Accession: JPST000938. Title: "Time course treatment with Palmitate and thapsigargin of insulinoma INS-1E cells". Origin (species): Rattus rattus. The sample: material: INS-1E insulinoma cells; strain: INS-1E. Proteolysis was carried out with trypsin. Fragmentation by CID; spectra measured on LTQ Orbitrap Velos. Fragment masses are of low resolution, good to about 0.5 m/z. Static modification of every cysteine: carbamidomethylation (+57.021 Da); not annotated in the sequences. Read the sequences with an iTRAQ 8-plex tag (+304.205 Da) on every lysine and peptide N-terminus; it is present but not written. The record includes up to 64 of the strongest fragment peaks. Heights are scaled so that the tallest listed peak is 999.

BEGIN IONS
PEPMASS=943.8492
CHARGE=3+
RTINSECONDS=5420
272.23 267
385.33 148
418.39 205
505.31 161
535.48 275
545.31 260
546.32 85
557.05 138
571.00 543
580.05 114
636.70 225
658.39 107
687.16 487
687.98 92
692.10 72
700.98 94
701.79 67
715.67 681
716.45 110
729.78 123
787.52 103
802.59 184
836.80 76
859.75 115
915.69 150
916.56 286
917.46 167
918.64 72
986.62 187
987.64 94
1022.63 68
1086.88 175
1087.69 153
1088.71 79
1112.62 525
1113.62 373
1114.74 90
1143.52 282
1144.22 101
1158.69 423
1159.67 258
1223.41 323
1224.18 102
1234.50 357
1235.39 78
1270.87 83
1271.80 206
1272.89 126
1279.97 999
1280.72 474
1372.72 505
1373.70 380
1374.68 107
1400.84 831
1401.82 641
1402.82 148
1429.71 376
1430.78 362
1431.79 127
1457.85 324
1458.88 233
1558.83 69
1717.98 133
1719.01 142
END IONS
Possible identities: {"LSPSLLATALEGPYPVEEICLPR": "confident"}
Modified residues: only the fixed ones
Chemical formula: C121[13C]7H209N30[15N]O38S
Theoretical neutral mass: 2828.5301 Da
Explained intensity: 79%
Cleavages seen: 16 of 22
Observed mass: 2828.526 Da
Order taken from the database: P3-L5, T8-A9, P13-Y14, P15-V16, P22-R23
Fragment assignments: 272.23 y2; 385.33 y3; 418.39 b1; 505.31 b2; 545.31 y4; 546.32 y4 isotope; 557.05 y9++; 580.05 b9++; 658.39 y5; 687.16 y11++; 692.10 b11-H2O++; 700.98 b11++; 715.67 y12++; 729.78 b12++; 787.52 y6; 802.59 b5; 836.80 y14++; 859.75 b14++; 915.69 b6; 916.56 y7; 917.46 y7 isotope; 986.62 b7; 987.64 b7 isotope; 1086.88 b18++; 1112.62 y9; 1113.62 y9 isotope; 1143.52 b19++; 1158.69 b9; 1159.67 b9 isotope; 1223.41 b20++; 1270.87 b21-H2O++; 1271.80 b10; 1272.89 b10 isotope; 1279.97 b21++; 1372.72 y11; 1373.70 y11 isotope; 1400.84 b11; 1401.82 b11 isotope; 1429.71 y12; 1430.78 y12 isotope; 1457.85 b12; 1458.88 b12 isotope; 1558.83 y13; 1717.98 b14; 1719.01 b14 isotope